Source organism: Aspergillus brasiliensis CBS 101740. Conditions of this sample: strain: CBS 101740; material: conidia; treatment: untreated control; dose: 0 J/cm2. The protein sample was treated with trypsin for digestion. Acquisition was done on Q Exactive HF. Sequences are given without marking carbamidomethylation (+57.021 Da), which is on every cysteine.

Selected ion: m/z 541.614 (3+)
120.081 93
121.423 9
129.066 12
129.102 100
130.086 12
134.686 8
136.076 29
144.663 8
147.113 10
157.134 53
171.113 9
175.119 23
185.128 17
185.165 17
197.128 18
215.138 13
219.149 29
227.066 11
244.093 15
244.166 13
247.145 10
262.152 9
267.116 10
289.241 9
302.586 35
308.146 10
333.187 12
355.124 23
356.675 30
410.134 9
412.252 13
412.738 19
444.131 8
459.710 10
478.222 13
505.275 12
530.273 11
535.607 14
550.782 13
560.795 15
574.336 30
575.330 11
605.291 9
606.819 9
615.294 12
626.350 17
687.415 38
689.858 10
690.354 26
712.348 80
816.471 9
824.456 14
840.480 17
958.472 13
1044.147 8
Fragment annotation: y1 (175.119); b2-NH3 (227.066); b2 (244.093); y3 (333.187); b3-NH3 (355.124); y7^2 (412.738); b8-H2O^2 (459.710); y9^2 (505.275); prec-H2O^3 (535.607); y10-H2O^2 (560.795); y5 (574.336); y11^2 (626.350); y6 (687.415)
Peptide: QDQLENAHLQIGTR
How sure: 99%
Bonds covered: 8 of 13 | Source protein: SH3 domain-containing protein (ASPBRDRAFT_125583, A0A1L9UJS9) | Protein positions: 1046-1059 | Taxon: Aspergillus brasiliensis | Order not fixed by the main ion series: Q1-D2, L4-E5, N6-A7, Q10-I11, G12-T13